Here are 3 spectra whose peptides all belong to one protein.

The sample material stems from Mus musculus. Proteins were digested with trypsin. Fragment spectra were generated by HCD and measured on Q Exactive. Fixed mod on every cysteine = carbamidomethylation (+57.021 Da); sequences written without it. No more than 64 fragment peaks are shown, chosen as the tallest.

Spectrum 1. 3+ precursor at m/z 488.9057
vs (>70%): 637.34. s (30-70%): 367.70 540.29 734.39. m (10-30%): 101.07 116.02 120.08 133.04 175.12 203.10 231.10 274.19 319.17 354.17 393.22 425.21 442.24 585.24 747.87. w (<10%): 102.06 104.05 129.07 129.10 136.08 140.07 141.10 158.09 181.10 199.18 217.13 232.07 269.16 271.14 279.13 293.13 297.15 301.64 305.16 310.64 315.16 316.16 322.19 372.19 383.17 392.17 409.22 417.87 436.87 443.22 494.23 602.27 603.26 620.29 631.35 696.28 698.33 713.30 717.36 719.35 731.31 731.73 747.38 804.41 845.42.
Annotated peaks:
- y1 +R, 175.12
- y2 +F, 322.19
- y3 +A, 393.22
- y4 +F, 540.29
- y5 +P, 637.34
- y5++, 319.17
- y6 +P, 734.39
- y6++, 367.70
- b2 +EK(+114.04), 372.19
- b3 +A, 443.22
- b4 +C, 603.26
- b5 +Q, 731.31
- y1-NH3, 158.09
- y2-NH3, 305.16
- y6-NH3, 717.36
- y7-NH3, 845.42
- b2-H2O, 354.17
- b3-H2O, 425.21
- b4-H2O, 585.24
- b4-H2O++, 293.13
- b5-H2O, 713.30
- a1, 102.06
- int AC, 232.07
- int PFA, 316.16
- int K(+114.04)ACQ, 602.27
- imm. Q, 101.07
- imm. F, 120.08
- imm. C(cam), 133.04
Likeliest peptide: EK(+114.04)ACQPPFAFR (0.99)

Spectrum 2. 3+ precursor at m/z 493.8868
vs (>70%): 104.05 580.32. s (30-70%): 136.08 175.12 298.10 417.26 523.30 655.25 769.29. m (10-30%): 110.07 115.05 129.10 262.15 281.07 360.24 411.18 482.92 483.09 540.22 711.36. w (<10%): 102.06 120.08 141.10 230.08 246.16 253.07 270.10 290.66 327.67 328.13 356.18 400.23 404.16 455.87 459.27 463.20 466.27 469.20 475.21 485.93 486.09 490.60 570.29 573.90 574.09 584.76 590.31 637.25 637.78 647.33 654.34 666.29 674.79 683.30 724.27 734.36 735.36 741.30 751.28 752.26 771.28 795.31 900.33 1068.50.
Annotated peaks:
- y1 +R, 175.12
- y2 +K(+114.04), 417.26
- y3 +Y, 580.32
- y3++, 290.66
- y4 +M, 711.36
- y4++, 356.18
- b2 +CH, 298.10
- b3 +L, 411.18
- b4 +E, 540.22
- b5 +D, 655.25
- b5++, 328.13
- b6 +N, 769.29
- b7 +M, 900.33
- y2-NH3, 400.23
- b6-H2O, 751.28
- b6-NH3, 752.26
- a2, 270.10
- a6, 741.30
- int DN, 230.08
- imm. E, 102.06
- imm. M, 104.05
- imm. H, 110.07
- imm. Y, 136.08
Likeliest peptide: CHLEDNMYK(+114.04)R (0.99)

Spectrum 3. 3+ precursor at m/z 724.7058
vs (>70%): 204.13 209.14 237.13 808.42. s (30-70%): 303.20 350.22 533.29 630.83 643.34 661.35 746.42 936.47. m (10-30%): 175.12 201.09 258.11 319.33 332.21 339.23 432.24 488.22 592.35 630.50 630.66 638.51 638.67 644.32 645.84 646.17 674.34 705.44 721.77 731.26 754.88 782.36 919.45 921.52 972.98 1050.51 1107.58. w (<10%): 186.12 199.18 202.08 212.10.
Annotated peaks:
- y2 +GK, 204.13
- y3 +V, 303.20
- y4 +E, 432.24
- y5 +T, 533.29
- y6 +Q, 661.35
- y7 +F, 808.42
- y8 +Q, 936.47
- y9 +N, 1050.51
- b2 +HV, 237.13
- b3 +L, 350.22
- b4 +K(+114.04), 592.35
- b5 +L, 705.44
- b7 +TD, 921.52
- y2-H2O, 186.12
- y6-H2O, 643.34
- y6-NH3, 644.32
- y8-NH3, 919.45
- y14-NH3++, 782.36
- b3-H2O, 332.21
- b11-NH3++, 674.34
- a2, 209.14
- int NS, 202.08
Likeliest peptide: HVLK(+114.04)LTDNSNQFQTEVGK (0.99)

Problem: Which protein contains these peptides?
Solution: Integrin beta-2 (Itgb2, P11835).

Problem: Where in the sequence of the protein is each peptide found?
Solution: EKACQPPFAFR (196-206), HVLKLTDNSNQFQTEVGK (207-224), CHLEDNMYKR (287-296).

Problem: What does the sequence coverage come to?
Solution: Covered residues: 39/771 (5%).